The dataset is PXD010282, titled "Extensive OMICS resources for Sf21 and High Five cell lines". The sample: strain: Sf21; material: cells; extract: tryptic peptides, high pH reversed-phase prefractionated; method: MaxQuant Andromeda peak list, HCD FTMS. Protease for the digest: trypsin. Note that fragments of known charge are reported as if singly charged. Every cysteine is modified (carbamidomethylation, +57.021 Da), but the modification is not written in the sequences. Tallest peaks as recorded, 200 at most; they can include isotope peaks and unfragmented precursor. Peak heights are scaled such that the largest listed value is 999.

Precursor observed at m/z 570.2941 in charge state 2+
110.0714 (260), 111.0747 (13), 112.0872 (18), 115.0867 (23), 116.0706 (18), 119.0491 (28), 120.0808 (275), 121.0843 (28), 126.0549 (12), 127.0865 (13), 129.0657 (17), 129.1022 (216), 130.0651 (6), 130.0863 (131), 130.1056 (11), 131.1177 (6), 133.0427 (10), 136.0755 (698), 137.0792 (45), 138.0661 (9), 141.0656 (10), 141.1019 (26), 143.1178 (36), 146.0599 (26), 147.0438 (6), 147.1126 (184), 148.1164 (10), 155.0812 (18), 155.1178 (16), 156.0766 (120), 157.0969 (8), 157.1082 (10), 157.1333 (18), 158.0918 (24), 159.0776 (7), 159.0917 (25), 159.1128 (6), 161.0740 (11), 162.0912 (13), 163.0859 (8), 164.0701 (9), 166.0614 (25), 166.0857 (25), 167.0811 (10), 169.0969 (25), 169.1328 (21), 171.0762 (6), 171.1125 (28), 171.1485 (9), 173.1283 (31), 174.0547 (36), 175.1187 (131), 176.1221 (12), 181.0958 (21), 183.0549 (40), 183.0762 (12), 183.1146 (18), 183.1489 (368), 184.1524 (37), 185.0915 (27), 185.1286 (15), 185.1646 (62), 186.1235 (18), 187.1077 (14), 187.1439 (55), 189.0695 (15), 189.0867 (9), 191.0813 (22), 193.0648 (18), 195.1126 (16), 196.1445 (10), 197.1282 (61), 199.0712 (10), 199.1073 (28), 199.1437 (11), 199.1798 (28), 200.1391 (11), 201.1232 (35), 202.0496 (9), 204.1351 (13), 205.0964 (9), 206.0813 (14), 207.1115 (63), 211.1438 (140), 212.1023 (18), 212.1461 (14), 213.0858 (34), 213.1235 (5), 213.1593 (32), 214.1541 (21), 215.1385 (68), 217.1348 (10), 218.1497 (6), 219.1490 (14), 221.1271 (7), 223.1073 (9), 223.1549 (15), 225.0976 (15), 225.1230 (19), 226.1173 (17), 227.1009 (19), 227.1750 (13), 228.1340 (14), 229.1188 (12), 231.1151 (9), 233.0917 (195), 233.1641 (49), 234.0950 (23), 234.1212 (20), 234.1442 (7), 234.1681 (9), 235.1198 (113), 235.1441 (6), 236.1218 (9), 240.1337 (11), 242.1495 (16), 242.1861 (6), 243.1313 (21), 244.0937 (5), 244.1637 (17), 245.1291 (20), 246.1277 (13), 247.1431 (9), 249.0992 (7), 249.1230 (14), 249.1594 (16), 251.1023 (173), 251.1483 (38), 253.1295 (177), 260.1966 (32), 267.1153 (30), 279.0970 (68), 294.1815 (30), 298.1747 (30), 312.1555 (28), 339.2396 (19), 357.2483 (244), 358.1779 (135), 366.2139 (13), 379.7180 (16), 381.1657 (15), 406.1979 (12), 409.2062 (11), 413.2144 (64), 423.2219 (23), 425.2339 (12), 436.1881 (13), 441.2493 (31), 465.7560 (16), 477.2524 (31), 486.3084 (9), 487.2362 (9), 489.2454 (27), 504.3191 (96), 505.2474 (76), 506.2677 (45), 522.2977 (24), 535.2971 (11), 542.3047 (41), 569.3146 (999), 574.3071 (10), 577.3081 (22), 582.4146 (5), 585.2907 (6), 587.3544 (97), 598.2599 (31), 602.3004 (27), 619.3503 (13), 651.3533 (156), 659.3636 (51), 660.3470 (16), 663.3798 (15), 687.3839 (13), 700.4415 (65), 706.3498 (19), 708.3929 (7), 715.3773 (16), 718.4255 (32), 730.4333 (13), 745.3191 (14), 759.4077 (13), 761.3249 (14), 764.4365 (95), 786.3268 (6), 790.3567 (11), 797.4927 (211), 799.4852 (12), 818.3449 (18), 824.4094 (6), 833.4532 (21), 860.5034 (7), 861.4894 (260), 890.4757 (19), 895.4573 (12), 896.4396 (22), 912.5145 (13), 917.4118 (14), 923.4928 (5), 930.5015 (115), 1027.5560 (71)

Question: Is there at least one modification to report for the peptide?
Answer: Yes, report oxidation on M5.

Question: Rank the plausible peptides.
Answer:
#1 YDPIM(+15.99)FPLK, near certain

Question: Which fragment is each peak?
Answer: [(136.0755, "imm Y"), (120.0808, "imm F"), (861.4894, "y7"), (357.2483, "y3"), (129.1022, "y1-H2O"), (797.4927, "y7-CH4SO"), (147.1126, "y1"), (251.1023, "a2"), (651.3533, "y5"), (358.1779, "int(PIM(+15.99))"), (130.0863, "y1-NH3"), (587.3544, "y5-CH4SO"), (504.3191, "y4"), (764.4365, "y6"), (505.2474, "int(PIM(+15.99)F)"), (279.0970, "b2"), (700.4415, "y6-CH4SO"), (137.0792, "imm Y isotope"), (260.1966, "y2"), (121.0843, "imm F isotope"), (602.3004, "int(PIM(+15.99)FP)"), (339.2396, "y3-H2O"), (912.5145, "y8-CH4SO"), (130.1056, "y1-H2O isotope"), (148.1164, "y1 isotope"), (486.3084, "y4-H2O"), (242.1861, "y2-H2O")]

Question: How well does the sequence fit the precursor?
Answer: With a calculated m/z of 570.2939, the error comes to +0.3 ppm.

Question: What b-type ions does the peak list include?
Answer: b2.

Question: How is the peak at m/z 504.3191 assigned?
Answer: The peak at m/z 504.3191 is assigned to y4, which represents the last 4 residues (FPLK), charge 1+.